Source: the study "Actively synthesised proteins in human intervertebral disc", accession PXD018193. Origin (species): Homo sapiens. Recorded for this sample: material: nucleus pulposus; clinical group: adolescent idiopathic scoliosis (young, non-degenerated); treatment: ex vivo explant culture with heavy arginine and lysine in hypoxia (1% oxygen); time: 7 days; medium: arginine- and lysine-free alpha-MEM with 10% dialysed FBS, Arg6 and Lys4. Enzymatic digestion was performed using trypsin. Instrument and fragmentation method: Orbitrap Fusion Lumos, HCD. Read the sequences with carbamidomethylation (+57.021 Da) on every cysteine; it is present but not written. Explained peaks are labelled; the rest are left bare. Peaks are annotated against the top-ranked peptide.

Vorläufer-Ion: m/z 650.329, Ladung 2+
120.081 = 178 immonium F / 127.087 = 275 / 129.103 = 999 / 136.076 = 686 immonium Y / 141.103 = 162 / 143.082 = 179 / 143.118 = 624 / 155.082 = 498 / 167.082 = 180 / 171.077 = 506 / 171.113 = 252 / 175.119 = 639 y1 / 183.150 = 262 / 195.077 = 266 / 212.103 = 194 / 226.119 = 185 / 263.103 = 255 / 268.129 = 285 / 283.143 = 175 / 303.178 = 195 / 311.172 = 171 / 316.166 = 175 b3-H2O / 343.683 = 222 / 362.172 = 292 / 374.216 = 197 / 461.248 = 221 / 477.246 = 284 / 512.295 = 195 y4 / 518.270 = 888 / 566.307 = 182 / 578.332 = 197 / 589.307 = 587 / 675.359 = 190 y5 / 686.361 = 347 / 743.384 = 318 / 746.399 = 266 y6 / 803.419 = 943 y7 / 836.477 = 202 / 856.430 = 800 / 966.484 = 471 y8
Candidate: VSFYGAYHSLR
Probability: 99%
Modifications: none
Chemical formula: C61H86N16O16
Calculated monoisotopic mass: 1298.6408 Da
Explained intensity: 26%
Cleavages seen: 6 of 10
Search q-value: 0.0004
Protein: Extracellular matrix protein 2 (ECM2, O94769)
Species: Homo sapiens
Stretches of unproven order: V1-F3, H8-L10